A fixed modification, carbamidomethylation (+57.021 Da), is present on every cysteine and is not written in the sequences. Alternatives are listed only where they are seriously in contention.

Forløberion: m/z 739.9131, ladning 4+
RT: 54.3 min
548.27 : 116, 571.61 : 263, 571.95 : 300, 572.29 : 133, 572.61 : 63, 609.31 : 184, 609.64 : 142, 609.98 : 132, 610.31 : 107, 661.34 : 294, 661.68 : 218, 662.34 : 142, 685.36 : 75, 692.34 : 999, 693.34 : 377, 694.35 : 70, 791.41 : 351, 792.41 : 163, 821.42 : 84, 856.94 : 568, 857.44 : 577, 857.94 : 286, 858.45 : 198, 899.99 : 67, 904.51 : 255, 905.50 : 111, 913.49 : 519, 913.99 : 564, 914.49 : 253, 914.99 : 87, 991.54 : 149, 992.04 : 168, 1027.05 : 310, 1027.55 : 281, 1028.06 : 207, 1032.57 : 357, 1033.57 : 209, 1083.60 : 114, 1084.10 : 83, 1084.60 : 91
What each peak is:
548.27,b14+++
571.95,b15+++
609.64,b16+++
661.68,b18+++
685.36,b19+++
692.34,y6+
693.34,y6+ isotope
791.41,y7+
792.41,y7+ isotope
821.42,b14++
857.44,b15++
904.51,y8+
905.50,y8+ isotope
913.99,b16++
992.04,b18++
1027.05,b19++
1032.57,y10+
1033.57,y10+ isotope
1083.60,b20++
Proposed peptide: MRIAEVYHGRLAMLAIVGALVPDYLGK (confidence 90%)
Mods: none | Elemental formula: C135H222N36O34S2 | Bond coverage: 8 of 26 | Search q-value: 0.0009 | Protein match: Chloroplast light-harvesting complex I protein Lhca1 (A4QPI5) | Residues whose order the peaks leave open: M1-L14, P22-K27

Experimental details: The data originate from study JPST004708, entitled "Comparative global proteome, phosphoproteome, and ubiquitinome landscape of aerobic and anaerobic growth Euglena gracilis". Material from Euglena gracilis was analysed. Recorded for this sample: strain: NIES-48; material: cells; treatment: anaerobic (sealed, dark, no shaking, 2 days); medium: nitrogen-free modified Cramer-Myers medium pH 3.5; extract: K-epsilon-GG ubiquitin remnant peptide enrichment; method: timsTOF HT, 60 min gradient, DDA. The protein sample was treated with trypsin for digestion. MS2 resolution: low (0.5 m/z tolerance).